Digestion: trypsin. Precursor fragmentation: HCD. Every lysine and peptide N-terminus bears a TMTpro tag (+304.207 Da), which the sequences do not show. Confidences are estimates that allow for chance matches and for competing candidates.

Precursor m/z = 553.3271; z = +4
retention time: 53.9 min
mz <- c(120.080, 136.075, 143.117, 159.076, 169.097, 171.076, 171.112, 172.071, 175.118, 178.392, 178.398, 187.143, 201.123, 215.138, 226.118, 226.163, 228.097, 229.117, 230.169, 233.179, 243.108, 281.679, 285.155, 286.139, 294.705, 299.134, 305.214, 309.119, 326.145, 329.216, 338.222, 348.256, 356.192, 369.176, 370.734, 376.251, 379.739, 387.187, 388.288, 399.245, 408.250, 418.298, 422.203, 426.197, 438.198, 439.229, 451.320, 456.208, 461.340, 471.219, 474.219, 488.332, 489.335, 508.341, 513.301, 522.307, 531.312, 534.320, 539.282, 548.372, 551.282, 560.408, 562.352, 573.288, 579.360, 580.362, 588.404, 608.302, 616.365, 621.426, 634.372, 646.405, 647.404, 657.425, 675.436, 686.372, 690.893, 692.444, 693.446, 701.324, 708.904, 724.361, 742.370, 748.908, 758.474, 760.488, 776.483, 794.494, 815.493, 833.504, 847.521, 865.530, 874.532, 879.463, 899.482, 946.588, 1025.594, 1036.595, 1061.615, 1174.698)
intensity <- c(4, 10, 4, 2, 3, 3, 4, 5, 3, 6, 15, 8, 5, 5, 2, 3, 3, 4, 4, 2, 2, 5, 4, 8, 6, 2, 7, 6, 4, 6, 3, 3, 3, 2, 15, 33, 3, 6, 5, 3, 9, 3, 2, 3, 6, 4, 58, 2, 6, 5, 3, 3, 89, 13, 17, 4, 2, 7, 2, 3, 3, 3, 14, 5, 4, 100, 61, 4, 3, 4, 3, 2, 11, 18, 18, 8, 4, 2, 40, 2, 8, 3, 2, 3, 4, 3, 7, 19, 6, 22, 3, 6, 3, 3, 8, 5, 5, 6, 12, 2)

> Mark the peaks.
y1+ +K at 451.32 | y1++ at 226.16 | y2+ +E at 580.36 | y3+ +I at 693.45 | y4+ +T at 794.49 | y5+ +A at 865.53 | y7+ +GN at 1036.60 | b1+ +A at 376.25 | b2+ +I at 489.34 | b3+ +V at 588.40 | b4+ +S at 675.44 | b5+ +T at 776.48 | b6+ +G at 833.50 | b7+ +L at 946.59 | b8+ +D at 1061.62 | b9+ +L at 1174.70 | y2-H2O+ at 562.35 | y2-H2O++ at 281.68 | y3-H2O++ at 338.22 | y5-H2O+ at 847.52 | y11-H2O++ at 708.90 | b4-H2O+ at 657.43 | b5-H2O+ at 758.47 | b6-H2O+ at 815.49 | a1+ at 348.26 | a2+ at 461.34 | a3+ at 560.41 | internal GL-CO at 143.12 | internal TG at 159.08 | internal GL at 171.11 | internal GN at 172.07 | internal TI-CO at 187.14 | internal LD-CO at 201.12 | internal TI at 215.14 | internal LD at 229.12 | internal GNA at 243.11 | internal LGN at 285.16 | internal GLD at 286.14 | internal LGNA at 356.19 | internal TGLD at 387.19 | tag ion at 305.21

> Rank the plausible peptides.
  AIVSTGLDLGNATIEK | very high

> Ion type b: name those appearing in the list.
b1, b2, b3, b4, b5, b6, b7, b8 and b9.

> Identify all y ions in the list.
y1, y2, y3, y4, y5 and y7.